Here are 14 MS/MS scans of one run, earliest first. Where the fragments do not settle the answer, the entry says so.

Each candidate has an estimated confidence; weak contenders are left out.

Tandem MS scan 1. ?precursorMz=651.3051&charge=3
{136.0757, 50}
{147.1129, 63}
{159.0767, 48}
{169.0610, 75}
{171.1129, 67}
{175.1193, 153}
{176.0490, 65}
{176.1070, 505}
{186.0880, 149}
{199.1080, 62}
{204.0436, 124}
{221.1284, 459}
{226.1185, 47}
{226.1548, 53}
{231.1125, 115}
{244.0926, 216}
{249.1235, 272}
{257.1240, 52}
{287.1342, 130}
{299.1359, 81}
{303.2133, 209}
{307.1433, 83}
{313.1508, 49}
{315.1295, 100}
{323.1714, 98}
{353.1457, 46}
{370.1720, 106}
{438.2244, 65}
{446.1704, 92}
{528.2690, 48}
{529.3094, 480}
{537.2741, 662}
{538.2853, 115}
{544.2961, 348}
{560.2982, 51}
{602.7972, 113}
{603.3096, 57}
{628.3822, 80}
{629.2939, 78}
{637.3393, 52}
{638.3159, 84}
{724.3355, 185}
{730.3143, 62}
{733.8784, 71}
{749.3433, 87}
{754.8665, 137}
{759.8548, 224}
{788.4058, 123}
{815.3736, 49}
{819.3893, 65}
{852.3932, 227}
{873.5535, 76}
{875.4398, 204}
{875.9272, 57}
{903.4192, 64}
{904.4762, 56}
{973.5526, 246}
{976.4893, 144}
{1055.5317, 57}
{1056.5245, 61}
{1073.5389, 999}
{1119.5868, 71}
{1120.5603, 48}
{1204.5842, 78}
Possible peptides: {"FTGQAGN[Deamidated]AMPTSC[Carbamidomethyl]VPEKR": "firm, 98%"}
Precursor error: +0.4 ppm
Matched intensity: 66%
Cleavages seen: 13 of 17
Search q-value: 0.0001
Matched peaks:
175.12  y1
303.21  y2
529.31  y4
628.38  y5
788.41  y6
875.44  y7
438.22  y7²⁺
976.49  y8
1073.54  y9
537.27  y9²⁺
1204.58  y10
602.80  y10²⁺
638.32  y11²⁺
724.34  y13²⁺
759.85  y14²⁺
852.39  y16²⁺
249.12  b2
1055.53  y9-H2O
1056.52  y9-NH3
528.27  y9-H2O²⁺
815.37  y15-NH3²⁺
231.11  b2-H2O
730.31  b8-H2O
221.13  a2
159.08  int(TG)
171.11  int(PT-CO)
186.09  int(GQ)
199.11  int(PT)
244.09  int(AGN[Deamidated])
257.12  int(GQA)
287.13  int(TGQ)
315.13  int(AGN[Deamidated]A)
446.17  int(PTSC[Carbamidomethyl])

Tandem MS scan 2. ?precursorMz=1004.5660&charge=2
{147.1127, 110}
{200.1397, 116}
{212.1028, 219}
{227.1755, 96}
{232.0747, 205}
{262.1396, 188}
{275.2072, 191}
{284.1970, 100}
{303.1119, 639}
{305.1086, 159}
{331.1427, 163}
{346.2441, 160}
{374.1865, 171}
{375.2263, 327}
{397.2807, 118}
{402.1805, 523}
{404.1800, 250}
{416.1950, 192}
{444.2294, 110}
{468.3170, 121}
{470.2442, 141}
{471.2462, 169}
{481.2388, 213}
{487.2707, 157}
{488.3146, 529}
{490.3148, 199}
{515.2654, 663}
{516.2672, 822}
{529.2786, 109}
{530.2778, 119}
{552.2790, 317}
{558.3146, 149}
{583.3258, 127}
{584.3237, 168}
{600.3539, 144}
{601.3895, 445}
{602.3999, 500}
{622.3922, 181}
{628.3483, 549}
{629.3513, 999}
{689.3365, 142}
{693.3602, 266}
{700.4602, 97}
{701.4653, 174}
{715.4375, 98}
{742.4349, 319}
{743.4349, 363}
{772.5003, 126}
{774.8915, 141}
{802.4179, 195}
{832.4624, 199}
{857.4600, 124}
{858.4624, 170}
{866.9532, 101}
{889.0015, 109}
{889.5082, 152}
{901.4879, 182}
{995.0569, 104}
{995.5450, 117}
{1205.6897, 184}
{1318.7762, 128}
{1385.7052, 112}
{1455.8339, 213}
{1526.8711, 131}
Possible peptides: {"TEIHAHLVQLQDYLAKK with an M+1 precursor": "good, 90%"}
Matched intensity: 25%
Cleavages seen: 12 of 16
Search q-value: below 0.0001
Matched peaks:
147.11  y1
275.21  y2
346.24  y3
622.39  y5
1205.69  y10
1318.78  y11
1455.83  y12
1526.87  y13
832.46  y14²⁺
889.00  y15²⁺
481.24  b4
552.28  b5
689.34  b6
802.42  b7
901.49  b8
1385.71  b12
693.36  b12²⁺
774.89  b13²⁺
866.95  b15²⁺
995.06  precursor-H2O²⁺
995.55  precursor-NH3²⁺
889.51  y15²⁺ iso1

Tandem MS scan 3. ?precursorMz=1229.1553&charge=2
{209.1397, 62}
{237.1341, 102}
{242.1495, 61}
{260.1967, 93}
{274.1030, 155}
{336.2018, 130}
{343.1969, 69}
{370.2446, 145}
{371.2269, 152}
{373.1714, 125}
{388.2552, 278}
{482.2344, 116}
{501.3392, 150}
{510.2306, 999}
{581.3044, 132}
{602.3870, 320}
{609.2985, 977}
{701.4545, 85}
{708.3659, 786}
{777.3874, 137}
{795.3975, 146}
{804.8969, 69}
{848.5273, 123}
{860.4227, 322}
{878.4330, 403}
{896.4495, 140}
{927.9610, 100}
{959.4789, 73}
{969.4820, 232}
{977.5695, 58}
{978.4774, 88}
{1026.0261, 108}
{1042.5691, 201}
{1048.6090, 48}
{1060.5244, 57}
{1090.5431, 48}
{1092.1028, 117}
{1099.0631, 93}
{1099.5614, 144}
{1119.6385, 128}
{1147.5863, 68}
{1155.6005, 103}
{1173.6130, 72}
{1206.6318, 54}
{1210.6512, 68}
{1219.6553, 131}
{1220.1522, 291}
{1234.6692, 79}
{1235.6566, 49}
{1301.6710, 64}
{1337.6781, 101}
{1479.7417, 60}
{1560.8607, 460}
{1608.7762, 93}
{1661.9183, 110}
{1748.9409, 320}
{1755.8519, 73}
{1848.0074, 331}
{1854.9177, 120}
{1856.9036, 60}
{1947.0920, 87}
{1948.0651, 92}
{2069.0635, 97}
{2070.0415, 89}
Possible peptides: unassigned

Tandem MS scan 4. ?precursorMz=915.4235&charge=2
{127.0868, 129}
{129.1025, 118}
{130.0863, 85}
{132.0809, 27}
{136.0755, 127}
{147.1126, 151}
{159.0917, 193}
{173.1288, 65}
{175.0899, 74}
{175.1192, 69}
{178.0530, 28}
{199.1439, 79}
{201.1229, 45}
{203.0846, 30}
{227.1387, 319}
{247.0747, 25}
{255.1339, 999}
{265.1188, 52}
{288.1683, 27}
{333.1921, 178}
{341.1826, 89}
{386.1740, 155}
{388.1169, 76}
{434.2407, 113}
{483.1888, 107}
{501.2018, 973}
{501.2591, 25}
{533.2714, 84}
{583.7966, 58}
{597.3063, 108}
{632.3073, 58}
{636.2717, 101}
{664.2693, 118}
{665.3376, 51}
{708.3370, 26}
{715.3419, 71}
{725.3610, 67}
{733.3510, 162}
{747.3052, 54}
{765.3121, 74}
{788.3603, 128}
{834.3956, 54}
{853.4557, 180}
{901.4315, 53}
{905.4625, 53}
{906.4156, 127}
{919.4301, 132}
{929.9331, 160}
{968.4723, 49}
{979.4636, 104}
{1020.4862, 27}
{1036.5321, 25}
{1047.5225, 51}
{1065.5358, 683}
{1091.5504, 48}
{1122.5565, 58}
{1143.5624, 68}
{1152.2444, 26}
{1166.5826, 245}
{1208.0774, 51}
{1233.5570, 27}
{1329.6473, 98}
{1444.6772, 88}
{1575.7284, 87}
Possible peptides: {"[Delta:H(2)C(2)]-IDMDYTPDKQYTWK": "good, 90%"}
Precursor error: -1.0 ppm
Matched intensity: 78%
Cleavages seen: 11 of 13
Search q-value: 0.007
Matched peaks:
147.11  y1
333.19  y2
434.24  y3
597.31  y4
725.36  y5
853.46  y6
1065.54  y8
533.27  y8²⁺
1166.58  y9
583.80  y9²⁺
1329.65  y10
1444.68  y11
1575.73  y12
788.36  y12²⁺
255.13  b2
386.17  b3
501.20  b4
664.27  b5
765.31  b6
129.10  y1-H2O
130.09  y1-NH3
708.34  y5-NH3
1047.52  y8-H2O
483.19  b4-H2O
747.31  b6-H2O
227.14  a2
636.27  a5
906.42  precursor-H2O²⁺
247.07  int(DM)
265.12  int(YT)
341.18  int(PDK)
632.31  int(PDKQY)
733.35  int(PDKQYT)
136.08  immonium Y
159.09  immonium W

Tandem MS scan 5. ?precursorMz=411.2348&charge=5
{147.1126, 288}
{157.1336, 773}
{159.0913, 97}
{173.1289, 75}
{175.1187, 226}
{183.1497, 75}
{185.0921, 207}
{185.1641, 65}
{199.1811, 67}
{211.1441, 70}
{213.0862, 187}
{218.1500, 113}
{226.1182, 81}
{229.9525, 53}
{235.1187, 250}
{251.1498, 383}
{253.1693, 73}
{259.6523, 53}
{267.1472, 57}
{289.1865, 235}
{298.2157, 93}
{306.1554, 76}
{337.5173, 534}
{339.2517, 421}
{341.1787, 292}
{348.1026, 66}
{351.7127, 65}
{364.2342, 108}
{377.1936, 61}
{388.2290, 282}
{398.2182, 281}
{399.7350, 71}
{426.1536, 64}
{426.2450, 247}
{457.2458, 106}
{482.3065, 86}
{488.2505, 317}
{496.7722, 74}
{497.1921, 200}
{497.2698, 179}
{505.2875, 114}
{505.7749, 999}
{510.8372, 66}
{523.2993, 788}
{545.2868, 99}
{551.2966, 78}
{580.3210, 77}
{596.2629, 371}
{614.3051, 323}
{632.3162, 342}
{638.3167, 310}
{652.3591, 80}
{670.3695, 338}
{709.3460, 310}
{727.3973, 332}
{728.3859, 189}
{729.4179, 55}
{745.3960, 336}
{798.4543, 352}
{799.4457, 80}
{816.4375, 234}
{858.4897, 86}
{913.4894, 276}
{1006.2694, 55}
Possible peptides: {"AILHFFSIIPDKFPHAAK": "fair, 75%"}
Matched peaks:
147.11  y1
218.15  y2
289.19  y3
426.25  y4
523.30  y5
670.37  y6
798.45  y7
399.74  y7²⁺
913.49  y8
457.25  y8²⁺
505.77  y9²⁺
337.52  y9³⁺
298.22  b3
729.42  b6
816.44  b7
496.77  y9-H2O²⁺
497.27  y9-NH3²⁺
727.40  y13-NH3²⁺
157.13  a2
183.15  int(IP-CO)
185.09  int(PD-CO)
211.14  int(IP)
213.09  int(PD)
235.12  int(PH)
251.15  int(LH)
306.16  int(PHA)
364.23  int(ILH)
377.19  int(PHAA)
398.22  int(LHF)
488.25  int(PDKF)
545.29  int(LHFF)

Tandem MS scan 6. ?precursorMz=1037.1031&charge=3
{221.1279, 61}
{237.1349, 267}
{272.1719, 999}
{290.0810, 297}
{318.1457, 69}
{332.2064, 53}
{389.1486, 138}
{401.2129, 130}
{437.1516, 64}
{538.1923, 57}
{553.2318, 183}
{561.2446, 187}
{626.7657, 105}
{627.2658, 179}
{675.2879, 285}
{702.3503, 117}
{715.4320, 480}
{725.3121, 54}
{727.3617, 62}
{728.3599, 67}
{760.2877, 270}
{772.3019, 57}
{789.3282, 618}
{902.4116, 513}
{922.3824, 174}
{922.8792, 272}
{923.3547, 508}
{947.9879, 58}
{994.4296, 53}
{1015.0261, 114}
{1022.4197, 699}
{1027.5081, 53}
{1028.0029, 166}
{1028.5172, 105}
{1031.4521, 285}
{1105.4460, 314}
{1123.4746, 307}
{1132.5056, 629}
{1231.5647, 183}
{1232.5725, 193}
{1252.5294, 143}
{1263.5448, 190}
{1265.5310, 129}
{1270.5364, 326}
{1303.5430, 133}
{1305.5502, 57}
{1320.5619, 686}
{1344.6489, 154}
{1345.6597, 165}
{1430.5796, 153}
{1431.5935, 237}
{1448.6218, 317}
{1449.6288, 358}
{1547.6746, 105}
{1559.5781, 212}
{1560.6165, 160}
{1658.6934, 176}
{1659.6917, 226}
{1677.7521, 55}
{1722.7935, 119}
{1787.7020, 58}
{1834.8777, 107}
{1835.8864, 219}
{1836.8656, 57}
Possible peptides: {"HGYETGDYVTFC[Carbamidomethyl]EVQGMTELNNC[Carbamidomethyl]EPR with an M+3 precursor": "firm, 98%"}
Matched intensity: 74%
Cleavages seen: 18 of 25
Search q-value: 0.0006
Matched peaks:
272.17  y2
401.21  y3
561.24  y4
675.29  y5
789.33  y6
902.41  y7
1031.45  y8
1132.51  y9
1263.54  y10
1320.56  y11
1448.62  y12
1547.67  y13
760.29  b7
923.35  b8
1022.42  b9
1123.47  b10
1270.54  b11
1430.58  b12
1658.69  b14
922.38  b16²⁺
772.30  y6-NH3
1303.54  y11-NH3
1431.59  y12-NH3
1659.69  y14-NH3
1105.45  b10-H2O
553.23  b10-H2O²⁺
1252.53  b11-H2O
626.77  b11-H2O²⁺
994.43  a9
290.08  int(C[Carbamidomethyl]E)
389.15  int(C[Carbamidomethyl]EV)
437.15  int(FC[Carbamidomethyl]E)
538.19  int(TFC[Carbamidomethyl]E)
627.27  b11-H2O²⁺ iso1
922.88  b16²⁺ iso1
1449.63  y12 iso1

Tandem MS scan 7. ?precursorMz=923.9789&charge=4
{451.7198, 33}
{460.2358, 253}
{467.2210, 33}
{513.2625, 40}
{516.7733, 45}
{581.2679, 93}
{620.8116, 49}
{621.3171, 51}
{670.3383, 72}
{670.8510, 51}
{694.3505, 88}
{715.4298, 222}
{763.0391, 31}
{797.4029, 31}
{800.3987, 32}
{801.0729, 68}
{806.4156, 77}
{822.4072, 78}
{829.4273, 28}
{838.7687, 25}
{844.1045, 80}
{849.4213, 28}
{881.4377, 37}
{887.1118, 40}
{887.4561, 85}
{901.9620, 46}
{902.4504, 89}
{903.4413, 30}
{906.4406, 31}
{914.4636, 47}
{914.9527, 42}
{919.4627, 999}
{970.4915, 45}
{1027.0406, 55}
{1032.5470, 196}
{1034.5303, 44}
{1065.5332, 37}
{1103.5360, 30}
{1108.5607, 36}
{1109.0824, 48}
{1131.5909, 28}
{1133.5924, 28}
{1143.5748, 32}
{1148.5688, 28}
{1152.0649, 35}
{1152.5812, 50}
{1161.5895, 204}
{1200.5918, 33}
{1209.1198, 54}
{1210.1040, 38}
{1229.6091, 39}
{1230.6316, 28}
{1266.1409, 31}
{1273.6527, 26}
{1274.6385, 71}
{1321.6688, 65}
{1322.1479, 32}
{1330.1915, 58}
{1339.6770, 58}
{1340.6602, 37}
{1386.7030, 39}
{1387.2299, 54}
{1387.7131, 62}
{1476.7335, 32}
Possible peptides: {"IPSTNPEVQHHVPKFEVLYSNLELPQINYER with an M+2 precursor": "good, 90%", "IPSTNPEVQHHVPKFEVLYSN[Deamidated]LELPQINYER with an M+1 precursor": "speculative, 10%"}
Deamidation and a 13C precursor both add about 1 Da.
Matched intensity: 66%
Cleavages seen: 15 of 30
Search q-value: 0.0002
Matched peaks, taking the likeliest candidate:
467.22  y3
581.27  y4
694.35  y5
822.41  y6
919.46  y7
460.24  y7²⁺
1032.55  y8
516.77  y8²⁺
1161.59  y9
513.26  b5
1103.54  b10
620.81  b11²⁺
1339.68  b12
670.34  b12²⁺
970.49  b17²⁺
1027.04  b18²⁺
1108.56  b19²⁺
1209.12  b21²⁺
806.42  b21³⁺
844.10  b22³⁺
1330.19  b23²⁺
887.11  b23³⁺
1386.70  b24²⁺
902.45  y7-NH3
451.72  y7-NH3²⁺
1143.57  y9-H2O
1321.67  b12-H2O
1200.59  b21-NH3²⁺
621.32  b11²⁺ iso1

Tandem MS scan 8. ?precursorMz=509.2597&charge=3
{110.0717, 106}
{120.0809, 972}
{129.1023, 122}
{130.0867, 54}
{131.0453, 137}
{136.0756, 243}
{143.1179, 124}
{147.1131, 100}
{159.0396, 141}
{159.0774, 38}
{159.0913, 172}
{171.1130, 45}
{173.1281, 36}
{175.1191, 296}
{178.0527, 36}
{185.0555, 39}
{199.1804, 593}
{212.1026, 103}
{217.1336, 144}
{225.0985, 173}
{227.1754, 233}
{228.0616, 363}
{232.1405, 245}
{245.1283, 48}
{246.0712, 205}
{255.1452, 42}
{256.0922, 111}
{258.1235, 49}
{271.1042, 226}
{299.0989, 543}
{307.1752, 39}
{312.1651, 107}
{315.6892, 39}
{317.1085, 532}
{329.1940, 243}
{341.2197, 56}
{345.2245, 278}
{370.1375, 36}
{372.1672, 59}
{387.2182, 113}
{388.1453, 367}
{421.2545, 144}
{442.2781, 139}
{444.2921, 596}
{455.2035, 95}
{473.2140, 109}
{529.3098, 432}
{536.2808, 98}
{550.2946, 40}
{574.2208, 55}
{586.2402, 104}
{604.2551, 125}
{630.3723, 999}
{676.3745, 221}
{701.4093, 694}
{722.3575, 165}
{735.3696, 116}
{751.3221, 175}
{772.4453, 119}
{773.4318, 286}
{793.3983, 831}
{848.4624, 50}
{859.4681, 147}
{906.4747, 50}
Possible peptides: {"SHFTMFPFSLGPR with an M+2 precursor": "good, 90%"}
Matched intensity: 28%
Cleavages seen: 10 of 12
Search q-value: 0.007
Matched peaks:
175.12  y1
329.19  y3
442.28  y4
529.31  y5
676.37  y6
773.43  y7
387.22  y7²⁺
225.10  b2
372.17  b3
473.21  b4
604.26  b5
751.32  b6
255.15  y2-NH3
312.17  y3-NH3
455.20  b4-H2O
586.24  b5-H2O
110.07  immonium H
120.08  immonium F

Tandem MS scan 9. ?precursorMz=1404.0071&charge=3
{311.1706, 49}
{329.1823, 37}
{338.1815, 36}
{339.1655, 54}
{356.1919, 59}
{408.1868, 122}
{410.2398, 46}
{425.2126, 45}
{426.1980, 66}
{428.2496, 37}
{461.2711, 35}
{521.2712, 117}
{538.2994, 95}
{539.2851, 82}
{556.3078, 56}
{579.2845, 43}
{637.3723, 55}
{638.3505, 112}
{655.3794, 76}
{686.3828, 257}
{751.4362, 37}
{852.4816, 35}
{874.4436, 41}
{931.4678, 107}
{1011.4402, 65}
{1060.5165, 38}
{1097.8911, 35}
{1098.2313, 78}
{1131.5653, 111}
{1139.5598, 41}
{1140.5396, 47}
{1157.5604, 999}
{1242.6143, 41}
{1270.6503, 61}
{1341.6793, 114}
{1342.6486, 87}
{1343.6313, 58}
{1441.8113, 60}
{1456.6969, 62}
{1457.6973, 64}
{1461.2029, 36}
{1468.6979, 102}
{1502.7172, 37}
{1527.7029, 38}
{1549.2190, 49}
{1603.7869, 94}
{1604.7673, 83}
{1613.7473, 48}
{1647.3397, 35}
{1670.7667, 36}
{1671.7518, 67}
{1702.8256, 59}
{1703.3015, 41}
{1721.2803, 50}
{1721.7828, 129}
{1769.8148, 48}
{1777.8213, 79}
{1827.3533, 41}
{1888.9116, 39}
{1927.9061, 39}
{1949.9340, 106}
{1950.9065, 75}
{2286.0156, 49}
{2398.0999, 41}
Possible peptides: {"QVQSLVLTDEGNQIAEN[Deamidated]GSHEAWVFDAIPEGGMPQSNIK": "tentative, 60%", "QVQSLVLTDEGN[Deamidated]QIAENGSHEAWVFDAIPEGGMPQSNIK": "speculative, 15%", "QVQSLVLTDEGNQ[Deamidated]IAENGSHEAWVFDAIPEGGMPQSNIK": "speculative, 5%", "QVQSLVLTDEGNQIAENGSHEAWVFDAIPEGGMPQSNIK with an M+1 precursor": "speculative, 5%"}
Matched peaks, taking the likeliest candidate:
461.27  y4
686.38  y6
874.44  y8
931.47  y9
1060.52  y10
1157.56  y11
579.28  y11²⁺
1270.65  y12
1341.68  y13
1456.70  y14
1603.79  y15
1702.83  y16
1888.91  y17
1549.22  y29²⁺
1613.75  y30²⁺
1721.78  y32²⁺
1927.91  y36²⁺
356.19  b3
556.31  b5
655.38  b6
1139.56  y11-H2O
1140.54  y11-NH3
1769.81  y33-NH3²⁺
338.18  b3-H2O
339.17  b3-NH3
425.21  b4-H2O
426.20  b4-NH3
538.30  b5-H2O
539.29  b5-NH3
637.37  b6-H2O
638.35  b6-NH3
751.44  b7-NH3
852.48  b8-NH3
311.17  int(QSL-H2O)
329.18  int(QSL)
428.25  int(VQSL)
1457.70  y14 iso1

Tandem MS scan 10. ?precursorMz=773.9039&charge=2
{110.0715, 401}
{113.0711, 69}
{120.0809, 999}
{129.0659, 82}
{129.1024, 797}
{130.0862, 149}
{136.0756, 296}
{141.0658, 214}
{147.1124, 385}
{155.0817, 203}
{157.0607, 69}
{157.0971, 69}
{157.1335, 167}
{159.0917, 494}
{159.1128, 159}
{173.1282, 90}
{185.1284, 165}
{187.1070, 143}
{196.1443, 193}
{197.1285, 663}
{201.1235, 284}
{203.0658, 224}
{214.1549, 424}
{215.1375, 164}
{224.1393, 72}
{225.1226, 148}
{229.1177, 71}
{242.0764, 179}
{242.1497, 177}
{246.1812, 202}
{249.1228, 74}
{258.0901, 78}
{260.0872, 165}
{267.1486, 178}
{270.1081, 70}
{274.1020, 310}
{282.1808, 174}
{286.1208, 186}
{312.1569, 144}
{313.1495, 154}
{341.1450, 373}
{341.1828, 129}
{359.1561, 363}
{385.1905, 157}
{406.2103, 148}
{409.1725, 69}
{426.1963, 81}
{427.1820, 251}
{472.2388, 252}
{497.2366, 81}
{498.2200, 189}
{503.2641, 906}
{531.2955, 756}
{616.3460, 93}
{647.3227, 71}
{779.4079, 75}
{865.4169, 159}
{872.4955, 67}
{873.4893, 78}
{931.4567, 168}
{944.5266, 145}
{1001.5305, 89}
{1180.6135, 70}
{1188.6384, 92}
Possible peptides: {"[Carbamyl]-ESVLMTNILPC[Carbamidomethyl]VK": "good, 90%"}
Precursor error: +2.4 ppm
Matched intensity: 31%
Cleavages seen: 9 of 12
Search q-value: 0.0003
Matched peaks:
147.11  y1
246.18  y2
406.21  y3
503.26  y4
616.35  y5
944.53  y8
1188.64  y10
260.09  b2
359.16  b3
472.24  b4
931.46  b8
129.10  y1-H2O
130.09  y1-NH3
242.08  b2-H2O
341.15  b3-H2O

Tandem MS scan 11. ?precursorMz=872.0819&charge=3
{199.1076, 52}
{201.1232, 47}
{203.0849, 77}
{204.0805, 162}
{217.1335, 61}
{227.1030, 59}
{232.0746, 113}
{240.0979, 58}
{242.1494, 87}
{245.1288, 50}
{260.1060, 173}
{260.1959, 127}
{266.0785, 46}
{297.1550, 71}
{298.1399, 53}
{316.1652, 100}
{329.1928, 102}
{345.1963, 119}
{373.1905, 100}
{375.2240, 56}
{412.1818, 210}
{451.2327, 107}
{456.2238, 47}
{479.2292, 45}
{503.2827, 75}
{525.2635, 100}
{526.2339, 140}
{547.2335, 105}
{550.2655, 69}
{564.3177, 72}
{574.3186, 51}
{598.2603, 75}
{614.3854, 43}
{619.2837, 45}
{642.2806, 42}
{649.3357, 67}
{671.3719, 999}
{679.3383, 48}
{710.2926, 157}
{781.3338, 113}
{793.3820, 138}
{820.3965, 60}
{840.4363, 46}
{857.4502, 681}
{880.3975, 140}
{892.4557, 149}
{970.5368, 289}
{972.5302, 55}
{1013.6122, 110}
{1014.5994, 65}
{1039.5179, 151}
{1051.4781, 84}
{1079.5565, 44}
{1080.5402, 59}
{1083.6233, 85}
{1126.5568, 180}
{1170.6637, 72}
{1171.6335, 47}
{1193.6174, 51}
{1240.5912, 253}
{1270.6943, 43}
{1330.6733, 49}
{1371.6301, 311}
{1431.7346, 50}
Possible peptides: {"C[Carbamidomethyl]APFAYAVNGMTC[Carbamidomethyl]SLIWPAQDIK with an M+1 precursor": "firm, 99%"}
Matched intensity: 56%
Cleavages seen: 17 of 22
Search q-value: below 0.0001
Matched peaks:
260.20  y2
375.22  y3
503.28  y4
574.32  y5
671.37  y6
857.45  y7
970.54  y8
1083.62  y9
1170.66  y10
1330.67  y11
1431.73  y12
232.07  b2
547.23  b5
710.29  b6
781.33  b7
880.40  b8
1051.48  b10
204.08  a2
201.12  int(SL)
217.13  int(PF-CO)
245.13  int(PF)
297.16  int(PAQ)
316.17  int(APF)
412.18  int(PAQD)
479.23  int(PFAY)
525.26  int(PAQDI)
550.27  int(PFAYA)
649.34  int(PFAYAV)

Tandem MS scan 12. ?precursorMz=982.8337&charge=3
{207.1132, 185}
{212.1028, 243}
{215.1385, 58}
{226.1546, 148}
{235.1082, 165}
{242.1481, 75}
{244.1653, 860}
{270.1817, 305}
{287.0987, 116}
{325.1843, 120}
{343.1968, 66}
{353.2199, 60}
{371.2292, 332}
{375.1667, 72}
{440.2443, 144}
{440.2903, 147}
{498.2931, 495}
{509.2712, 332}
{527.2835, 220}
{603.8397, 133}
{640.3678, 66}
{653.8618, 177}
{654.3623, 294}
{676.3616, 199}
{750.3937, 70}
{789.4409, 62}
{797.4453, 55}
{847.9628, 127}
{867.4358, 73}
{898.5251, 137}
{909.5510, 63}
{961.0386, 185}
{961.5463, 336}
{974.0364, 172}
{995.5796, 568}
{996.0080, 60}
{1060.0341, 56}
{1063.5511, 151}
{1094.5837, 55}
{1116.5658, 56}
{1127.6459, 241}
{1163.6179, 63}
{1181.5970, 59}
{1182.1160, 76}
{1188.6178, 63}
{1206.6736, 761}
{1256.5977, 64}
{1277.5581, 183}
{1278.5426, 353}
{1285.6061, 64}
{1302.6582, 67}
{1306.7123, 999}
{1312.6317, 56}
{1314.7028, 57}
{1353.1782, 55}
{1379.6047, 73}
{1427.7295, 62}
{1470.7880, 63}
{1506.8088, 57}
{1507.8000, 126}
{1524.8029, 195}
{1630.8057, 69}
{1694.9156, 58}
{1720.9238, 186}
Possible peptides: {"GLATLEELENFVMAN[Deamidated]GEPQLLSGKQEK": "tentative, 55%"}
Matched peaks:
676.36  y6
789.44  y7
1127.65  y10
750.39  y14²⁺
1630.81  y15
996.01  y18²⁺
1181.60  y21²⁺
1302.66  y23²⁺
1353.18  y24²⁺
242.15  b3
343.20  b4
325.18  b4-H2O

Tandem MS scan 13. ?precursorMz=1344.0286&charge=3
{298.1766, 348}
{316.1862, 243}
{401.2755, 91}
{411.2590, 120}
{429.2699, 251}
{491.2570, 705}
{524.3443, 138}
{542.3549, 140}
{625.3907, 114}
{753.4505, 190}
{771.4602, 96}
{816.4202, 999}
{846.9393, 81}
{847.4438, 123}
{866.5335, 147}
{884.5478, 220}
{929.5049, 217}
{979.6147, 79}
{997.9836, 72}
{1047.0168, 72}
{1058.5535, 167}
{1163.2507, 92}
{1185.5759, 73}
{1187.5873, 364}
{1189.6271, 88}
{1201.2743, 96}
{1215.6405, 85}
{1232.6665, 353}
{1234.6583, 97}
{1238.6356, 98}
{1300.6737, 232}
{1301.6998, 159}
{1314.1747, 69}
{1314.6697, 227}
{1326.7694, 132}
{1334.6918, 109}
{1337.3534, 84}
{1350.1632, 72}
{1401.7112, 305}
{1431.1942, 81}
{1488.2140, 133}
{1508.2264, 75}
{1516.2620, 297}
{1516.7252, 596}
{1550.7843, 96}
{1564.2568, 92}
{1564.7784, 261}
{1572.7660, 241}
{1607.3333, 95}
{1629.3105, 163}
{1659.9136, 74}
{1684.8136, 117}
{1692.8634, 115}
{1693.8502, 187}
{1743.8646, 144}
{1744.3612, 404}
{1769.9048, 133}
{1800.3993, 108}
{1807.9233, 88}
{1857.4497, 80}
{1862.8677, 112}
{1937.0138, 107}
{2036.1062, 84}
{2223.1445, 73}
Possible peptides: {"TTIILTQLIGN[Deamidated]YAKEFEVGEDKYTIEEIPLDSGATR with an M+1 precursor": "good, 90%"}
Matched intensity: 75%
Cleavages seen: 20 of 35
Matched peaks:
491.26  y5
816.42  y8
929.50  y9
1058.55  y10
1187.59  y11
1300.67  y12
1401.71  y13
1564.78  y14
1692.86  y15
846.94  y15²⁺
1807.92  y16
1047.02  y19²⁺
1488.21  y26²⁺
1516.73  y27²⁺
1693.85  y30²⁺
1744.36  y31²⁺
1857.45  y33²⁺
1238.64  y33³⁺
316.19  b3
429.27  b4
542.35  b5
771.46  b7
884.55  b8
1937.01  b17
2036.11  b18
1314.67  b23²⁺
1550.78  b27²⁺
1607.33  b28²⁺
1769.90  b31²⁺
1508.23  y27-NH3²⁺
1564.26  y28-H2O²⁺
1684.81  y30-H2O²⁺
298.18  b3-H2O
411.26  b4-H2O
524.34  b5-H2O
625.39  b6-H2O
753.45  b7-H2O
866.53  b8-H2O
979.61  b9-H2O
401.28  a4
847.44  y15²⁺ iso1

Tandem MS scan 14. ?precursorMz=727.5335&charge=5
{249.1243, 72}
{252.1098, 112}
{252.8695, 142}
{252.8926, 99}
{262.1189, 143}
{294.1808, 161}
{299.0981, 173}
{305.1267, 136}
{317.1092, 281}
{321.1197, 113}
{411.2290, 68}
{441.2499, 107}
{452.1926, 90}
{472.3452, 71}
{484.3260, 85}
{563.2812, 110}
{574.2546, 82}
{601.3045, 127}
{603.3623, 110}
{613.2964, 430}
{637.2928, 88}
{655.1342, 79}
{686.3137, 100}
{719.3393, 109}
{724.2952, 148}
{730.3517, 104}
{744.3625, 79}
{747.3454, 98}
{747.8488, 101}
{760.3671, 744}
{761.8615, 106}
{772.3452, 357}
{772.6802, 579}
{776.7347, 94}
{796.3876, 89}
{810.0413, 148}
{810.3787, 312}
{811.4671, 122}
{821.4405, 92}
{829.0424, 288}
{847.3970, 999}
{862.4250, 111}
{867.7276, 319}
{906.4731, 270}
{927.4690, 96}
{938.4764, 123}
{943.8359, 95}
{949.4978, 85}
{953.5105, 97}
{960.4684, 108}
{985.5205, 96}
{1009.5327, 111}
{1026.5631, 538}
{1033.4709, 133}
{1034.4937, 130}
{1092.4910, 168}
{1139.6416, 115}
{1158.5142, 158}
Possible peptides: {"HNDLEDVGKDVYHHTFFEMLGNWSFGDFFK with an M+2 precursor": "good, 85%", "HNDLEDVGKDVYHHTFFEMLGN[Deamidated]WSFGDFFK with an M+1 precursor": "speculative, 5%"}
Deamidation and a 13C precursor both add about 1 Da.
Matched intensity: 47%
Cleavages seen: 13 of 29
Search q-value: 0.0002
Matched peaks, taking the likeliest candidate:
294.18  y2
441.25  y3
613.30  y5
760.37  y6
847.40  y7
1033.47  y8
574.25  y9²⁺
252.11  b2
724.30  b6
761.86  b13²⁺
1092.49  b18²⁺
772.35  b19³⁺
810.04  b20³⁺
829.04  b21³⁺
772.68  b19³⁺ iso1
810.38  b20³⁺ iso1

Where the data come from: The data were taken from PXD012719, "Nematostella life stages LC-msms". This one is from Nematostella vectensis. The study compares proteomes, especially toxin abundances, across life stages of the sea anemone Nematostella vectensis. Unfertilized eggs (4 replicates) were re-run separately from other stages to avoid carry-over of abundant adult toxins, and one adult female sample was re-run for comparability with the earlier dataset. Proteolysis: trypsin. Recorded with HCD fragmentation (instrument: Q Exactive).